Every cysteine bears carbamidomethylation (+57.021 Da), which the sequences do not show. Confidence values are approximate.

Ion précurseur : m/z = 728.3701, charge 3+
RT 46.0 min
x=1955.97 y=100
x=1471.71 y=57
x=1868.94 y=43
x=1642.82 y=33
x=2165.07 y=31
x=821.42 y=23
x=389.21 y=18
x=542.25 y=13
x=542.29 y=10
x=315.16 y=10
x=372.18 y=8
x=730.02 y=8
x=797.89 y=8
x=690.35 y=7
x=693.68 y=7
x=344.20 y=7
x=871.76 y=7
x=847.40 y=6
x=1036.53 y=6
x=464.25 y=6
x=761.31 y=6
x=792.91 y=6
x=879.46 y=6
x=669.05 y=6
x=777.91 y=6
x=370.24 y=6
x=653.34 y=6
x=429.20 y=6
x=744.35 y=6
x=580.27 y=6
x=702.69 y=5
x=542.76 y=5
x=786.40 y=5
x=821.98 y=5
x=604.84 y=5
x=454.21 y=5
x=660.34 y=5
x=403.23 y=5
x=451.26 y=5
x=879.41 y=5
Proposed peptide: NLSGGIGIPYKPDQEPNDIR
Confidence: 90%
Runners-up: nothing close
Elemental formula: C95H151N27O32; Calculated mass: 2182.1018 Da; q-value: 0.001; Precursor neutral mass: 2182.088 Da; Specificity: one end was not made by the enzyme; Residues the ladder does not order: N1-L2, G4-I6, P9-K11, P12-N17, D18-R20
Fragment ions:
x=1955.97 y=100 y18
x=1471.71 y=57 y12
x=1868.94 y=43 y17
x=1642.82 y=33 none
x=2165.07 y=31 none
x=821.42 y=23 y14^2
x=389.21 y=18 none
x=542.25 y=13 y9^2
x=542.29 y=10 b6
x=315.16 y=10 b3
x=372.18 y=8 none
x=730.02 y=8 none
x=797.89 y=8 none
x=690.35 y=7 none
x=693.68 y=7 none
x=344.20 y=7 none
x=871.76 y=7 none
x=847.40 y=6 none
x=1036.53 y=6 none
x=464.25 y=6 none
x=761.31 y=6 none
x=792.91 y=6 y13^2
x=879.46 y=6 none
x=669.05 y=6 none
x=777.91 y=6 none
x=370.24 y=6 none
x=653.34 y=6 none
x=429.20 y=6 none
x=744.35 y=6 none
x=580.27 y=6 none
x=702.69 y=5 none
x=542.76 y=5 none
x=786.40 y=5 none
x=821.98 y=5 none
x=604.84 y=5 none
x=454.21 y=5 none
x=660.34 y=5 none
x=403.23 y=5 y3
x=451.26 y=5 none
x=879.41 y=5 none

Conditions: The sample was digested using trypsin.